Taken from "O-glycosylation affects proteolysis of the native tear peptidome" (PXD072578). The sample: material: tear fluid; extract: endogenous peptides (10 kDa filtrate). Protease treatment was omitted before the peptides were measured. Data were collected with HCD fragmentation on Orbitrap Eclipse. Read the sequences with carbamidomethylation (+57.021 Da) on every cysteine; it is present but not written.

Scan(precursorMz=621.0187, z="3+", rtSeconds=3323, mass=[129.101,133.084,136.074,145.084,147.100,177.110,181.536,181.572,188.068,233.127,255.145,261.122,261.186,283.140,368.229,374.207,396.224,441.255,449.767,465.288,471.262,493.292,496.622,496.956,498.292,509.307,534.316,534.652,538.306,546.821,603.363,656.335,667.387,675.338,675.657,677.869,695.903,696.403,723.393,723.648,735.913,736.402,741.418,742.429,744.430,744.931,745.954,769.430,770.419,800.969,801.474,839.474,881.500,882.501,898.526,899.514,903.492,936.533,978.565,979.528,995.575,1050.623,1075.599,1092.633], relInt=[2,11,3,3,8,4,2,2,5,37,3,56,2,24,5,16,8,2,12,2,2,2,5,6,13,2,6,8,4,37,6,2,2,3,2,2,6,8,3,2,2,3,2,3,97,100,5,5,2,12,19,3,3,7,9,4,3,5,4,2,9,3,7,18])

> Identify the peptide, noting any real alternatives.
PYLPGQLPPPPLYRPR [99%]

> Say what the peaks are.
136.074 [imm(Y)], 233.127 [a2], 255.145 [y2-17], 261.122 [b2], 283.140 [int(PGQ)], 374.207 [b3], 396.224 [int(LPGQ)], 441.255 [y7-17^2+], 449.767 [y7^2+], 471.262 [b4], 496.622 [y13^3+], 496.956 [y13^3+ 13C], 498.292 [y8^2+], 534.316 [y14^3+], 534.652 [y14^3+ 13C], 538.306 [y9-17^2+], 546.821 [y9^2+], 603.363 [y10^2+], 656.335 [b6], 667.387 [y11^2+], 695.903 [y12^2+], 696.403 [y12^2+ 13C], 735.913 [y13-17^2+], 744.430 [y13^2+], 744.931 [y13^2+ 13C], 769.430 [b7], 800.969 [y14^2+], 801.474 [y6], 881.500 [y7-17], 882.501 [y15^2+], 898.526 [y7], 978.565 [y8-17], 995.575 [y8], 1075.599 [y9-17], 1092.633 [y9]